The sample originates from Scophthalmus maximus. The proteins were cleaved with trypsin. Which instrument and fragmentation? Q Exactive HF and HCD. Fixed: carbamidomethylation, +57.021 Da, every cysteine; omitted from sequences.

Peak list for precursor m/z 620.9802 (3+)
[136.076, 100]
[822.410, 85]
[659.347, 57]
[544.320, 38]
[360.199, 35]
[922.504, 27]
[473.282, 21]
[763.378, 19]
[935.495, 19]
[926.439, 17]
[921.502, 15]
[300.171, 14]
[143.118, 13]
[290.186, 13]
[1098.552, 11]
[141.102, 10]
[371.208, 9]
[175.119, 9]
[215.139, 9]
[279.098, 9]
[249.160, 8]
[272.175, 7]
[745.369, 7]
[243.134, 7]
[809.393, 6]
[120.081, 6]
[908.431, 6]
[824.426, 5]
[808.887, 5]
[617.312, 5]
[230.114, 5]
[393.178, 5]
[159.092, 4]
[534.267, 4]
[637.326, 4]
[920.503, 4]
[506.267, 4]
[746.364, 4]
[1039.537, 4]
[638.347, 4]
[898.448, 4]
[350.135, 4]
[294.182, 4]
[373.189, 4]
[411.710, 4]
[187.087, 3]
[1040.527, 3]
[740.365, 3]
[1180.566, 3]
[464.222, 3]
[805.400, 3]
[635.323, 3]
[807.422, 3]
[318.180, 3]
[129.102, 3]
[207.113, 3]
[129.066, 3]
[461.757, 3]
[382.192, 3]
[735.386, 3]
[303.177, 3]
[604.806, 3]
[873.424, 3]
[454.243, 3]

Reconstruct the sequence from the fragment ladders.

Precursor: m/z 620.9802; charge: 3+; neutral mass: 1859.919 Da.

y ladder as read from the C-terminus, with water plus a proton (19.018) as the base:
y1 175.119: +156.101 = R
y2 303.177: +128.058 = Q
y3 360.199: +57.022 = G
y4 473.282: +113.083 = L/I
y5 544.320: +71.038 = A
y6 659.347: +115.027 = D
y7 822.410: +163.063 = Y
y8 935.495: +113.085 = L/I
y9 1098.552: +163.057 = Y
Final y -> MH+: 762.37 = a gap that this step does not resolve

Reading the b ions from the N-terminus, with a proton (1.007) as the start:
b2 300.171: +299.164 = a gap that fits L/I + W (order open)
b3 371.208: +71.037 = A
b4 534.267: +163.059 = Y
b5 635.323: +101.056 = T
b6 763.378: +128.055 = Q
b7 926.439: +163.061 = Y

Result: {299.164}AYTQYLYDALGQR, incomplete where a mass is shown. Mass does not tell L from I, so L stands for either.

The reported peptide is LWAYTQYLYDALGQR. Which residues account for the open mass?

The gap of 299.164 is LW, calculated 299.163.
The whole peptide comes to 1859.921 Da, against 1859.919 measured.

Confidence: firm
What each peak is: 136.076 is Imm-Y | 159.092 is Imm-W | 175.119 is y1+ | 230.114 is internal TQ | 272.175 is a2+ | 279.098 is internal YD | 300.171 is b2+ | 303.177 is y2+ | 350.135 is internal YDA | 360.199 is y3+ | 371.208 is b3+ | 393.178 is internal YTQ | 411.710 is y7++ | 473.282 is y4+ | 534.267 is b4+ | 544.320 is y5+ | 604.806 is y10-H2O++ | 617.312 is b5-H2O+ | 635.323 is b5+ | 659.347 is y6+ | 735.386 is a6+ | 745.369 is b6-H2O+ | 763.378 is b6+ | 822.410 is y7+ | 898.448 is a7+ | 908.431 is b7-H2O+ | 926.439 is b7+ | 935.495 is y8+ | 1098.552 is y9+